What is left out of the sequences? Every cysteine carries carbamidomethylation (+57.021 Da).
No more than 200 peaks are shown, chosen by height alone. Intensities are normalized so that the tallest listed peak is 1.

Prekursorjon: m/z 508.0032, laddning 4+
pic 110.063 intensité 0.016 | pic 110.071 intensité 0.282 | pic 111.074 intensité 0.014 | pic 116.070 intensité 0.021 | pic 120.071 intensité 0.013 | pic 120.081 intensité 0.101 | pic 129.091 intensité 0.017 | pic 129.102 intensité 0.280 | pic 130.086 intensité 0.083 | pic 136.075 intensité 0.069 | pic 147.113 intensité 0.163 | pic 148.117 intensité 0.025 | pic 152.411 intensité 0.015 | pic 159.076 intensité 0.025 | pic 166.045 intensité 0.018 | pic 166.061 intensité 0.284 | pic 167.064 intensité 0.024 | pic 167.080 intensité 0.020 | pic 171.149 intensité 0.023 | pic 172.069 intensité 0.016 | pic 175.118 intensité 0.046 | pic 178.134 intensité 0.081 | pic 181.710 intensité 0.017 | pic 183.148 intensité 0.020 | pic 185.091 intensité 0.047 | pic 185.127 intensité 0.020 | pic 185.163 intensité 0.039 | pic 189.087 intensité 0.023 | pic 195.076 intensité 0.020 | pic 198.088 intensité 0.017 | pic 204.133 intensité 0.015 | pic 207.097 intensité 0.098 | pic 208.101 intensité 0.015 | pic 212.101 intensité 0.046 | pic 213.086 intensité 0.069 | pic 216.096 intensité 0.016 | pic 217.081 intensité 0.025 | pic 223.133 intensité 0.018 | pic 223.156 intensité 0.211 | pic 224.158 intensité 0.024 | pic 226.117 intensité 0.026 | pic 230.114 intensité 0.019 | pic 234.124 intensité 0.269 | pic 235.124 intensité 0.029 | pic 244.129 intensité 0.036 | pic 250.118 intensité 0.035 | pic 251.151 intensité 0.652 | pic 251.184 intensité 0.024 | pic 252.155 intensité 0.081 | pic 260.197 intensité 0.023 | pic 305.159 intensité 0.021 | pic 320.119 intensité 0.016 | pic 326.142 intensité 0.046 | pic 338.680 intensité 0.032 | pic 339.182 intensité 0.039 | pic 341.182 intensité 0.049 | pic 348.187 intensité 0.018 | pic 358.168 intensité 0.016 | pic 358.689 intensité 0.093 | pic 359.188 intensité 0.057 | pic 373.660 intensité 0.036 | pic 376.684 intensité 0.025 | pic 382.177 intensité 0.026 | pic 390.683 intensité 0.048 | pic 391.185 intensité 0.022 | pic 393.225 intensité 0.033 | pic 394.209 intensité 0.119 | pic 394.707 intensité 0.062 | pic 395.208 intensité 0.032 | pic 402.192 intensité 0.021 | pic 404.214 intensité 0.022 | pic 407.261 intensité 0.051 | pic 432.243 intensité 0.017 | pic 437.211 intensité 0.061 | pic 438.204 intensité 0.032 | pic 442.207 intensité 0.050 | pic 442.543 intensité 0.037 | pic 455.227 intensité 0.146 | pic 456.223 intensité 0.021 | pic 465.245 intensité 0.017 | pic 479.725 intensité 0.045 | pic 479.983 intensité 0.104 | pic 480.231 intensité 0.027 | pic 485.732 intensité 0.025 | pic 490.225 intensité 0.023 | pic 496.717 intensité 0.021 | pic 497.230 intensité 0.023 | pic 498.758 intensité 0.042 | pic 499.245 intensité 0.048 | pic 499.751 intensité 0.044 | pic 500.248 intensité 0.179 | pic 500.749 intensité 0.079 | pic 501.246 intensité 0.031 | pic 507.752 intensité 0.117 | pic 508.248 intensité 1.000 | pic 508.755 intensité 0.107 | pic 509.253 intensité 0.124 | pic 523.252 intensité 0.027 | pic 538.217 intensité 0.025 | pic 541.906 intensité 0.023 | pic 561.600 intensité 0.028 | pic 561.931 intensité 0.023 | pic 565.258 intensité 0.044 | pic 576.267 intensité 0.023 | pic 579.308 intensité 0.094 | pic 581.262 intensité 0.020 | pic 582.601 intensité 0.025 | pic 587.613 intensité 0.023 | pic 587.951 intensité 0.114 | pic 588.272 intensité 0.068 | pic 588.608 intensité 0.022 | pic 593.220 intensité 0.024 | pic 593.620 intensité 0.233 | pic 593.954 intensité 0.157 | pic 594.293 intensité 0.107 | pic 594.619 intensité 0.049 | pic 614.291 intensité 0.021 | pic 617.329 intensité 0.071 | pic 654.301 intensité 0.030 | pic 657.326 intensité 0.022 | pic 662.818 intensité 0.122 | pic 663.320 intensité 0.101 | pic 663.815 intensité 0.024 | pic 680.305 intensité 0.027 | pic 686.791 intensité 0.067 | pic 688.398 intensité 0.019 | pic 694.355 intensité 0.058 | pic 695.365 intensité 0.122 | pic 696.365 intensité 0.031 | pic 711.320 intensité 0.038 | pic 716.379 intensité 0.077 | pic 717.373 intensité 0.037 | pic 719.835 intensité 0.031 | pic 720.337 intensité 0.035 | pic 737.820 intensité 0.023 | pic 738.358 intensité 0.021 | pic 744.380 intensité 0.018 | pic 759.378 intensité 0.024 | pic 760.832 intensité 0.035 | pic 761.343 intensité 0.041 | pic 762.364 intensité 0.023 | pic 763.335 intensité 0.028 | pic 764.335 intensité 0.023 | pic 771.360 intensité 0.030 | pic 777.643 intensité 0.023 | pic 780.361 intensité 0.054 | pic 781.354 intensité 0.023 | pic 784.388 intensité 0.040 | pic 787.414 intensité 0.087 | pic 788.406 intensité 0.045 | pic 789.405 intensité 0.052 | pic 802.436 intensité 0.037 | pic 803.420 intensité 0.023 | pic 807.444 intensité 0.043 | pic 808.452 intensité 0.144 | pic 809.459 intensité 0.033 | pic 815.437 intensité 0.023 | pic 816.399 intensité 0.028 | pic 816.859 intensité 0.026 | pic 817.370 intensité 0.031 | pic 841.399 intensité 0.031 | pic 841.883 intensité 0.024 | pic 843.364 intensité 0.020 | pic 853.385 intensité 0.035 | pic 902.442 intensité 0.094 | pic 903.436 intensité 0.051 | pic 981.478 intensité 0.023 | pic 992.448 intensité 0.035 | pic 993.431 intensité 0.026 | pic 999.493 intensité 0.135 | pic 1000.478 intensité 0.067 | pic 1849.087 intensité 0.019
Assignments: [(110.071, "H immonium"), (111.074, "H immonium 13C"), (120.081, "F immonium"), (129.102, "y1-18"), (130.086, "y1-17"), (147.113, "y1"), (148.117, "y1 13C"), (185.091, "internal PD-28"), (204.133, "y3^2+"), (212.101, "internal NP"), (213.086, "internal PD"), (223.156, "a2"), (224.158, "a2 13C"), (244.129, "internal DK"), (251.151, "b2"), (252.155, "b2 13C"), (260.197, "y2"), (341.182, "internal PDK"), (358.689, "y6^2+"), (359.188, "y6^2+ 13C"), (394.209, "y7^2+"), (394.707, "y7^2+ 13C"), (395.208, "y7^2+ 13C2"), (407.261, "y3"), (442.207, "y12^3+"), (442.543, "y12^3+ 13C"), (455.227, "internal PDKN"), (500.248, "y9^2+"), (500.749, "y9^2+ 13C"), (501.246, "y9^2+ 13C2"), (579.308, "y5"), (593.620, "y16^3+"), (593.954, "y16^3+ 13C"), (594.293, "y16^3+ 13C2"), (614.291, "y11^2+"), (654.301, "y12-17^2+"), (657.326, "b12^2+"), (662.818, "y12^2+"), (663.320, "y12^2+ 13C"), (711.320, "y13-17^2+"), (716.379, "y6"), (719.835, "y13^2+"), (720.337, "y13^2+ 13C"), (787.414, "y7"), (802.436, "b7"), (841.399, "y15^2+"), (902.442, "y8"), (981.478, "y9-18"), (999.493, "y9")]
Best hit: LHPDKNPNNPN[Deamidated]AHGDFLK
Est. probability: 99%
Modifications: deamidation on N11
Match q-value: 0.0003
Protein match: DnaJ homolog subfamily C member 10 (Dnajc10, Q9DC23)
Location: 62-79
Taxon: Mus musculus
Observed mass: 2027.984 Da
Residues the ladder does not order: L1-H2, D4-K5, G14-D15

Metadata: The sample originates from Mus musculus. The sample: material: primary myoblasts; genotype: floxed control (Tnf flox); time: 2 days differentiation; extract: cytoplasmic protein fraction. The protein sample was treated with trypsin for digestion. For these measurements the instrument was Orbitrap Exploris 480 and fragmentation was done by HCD.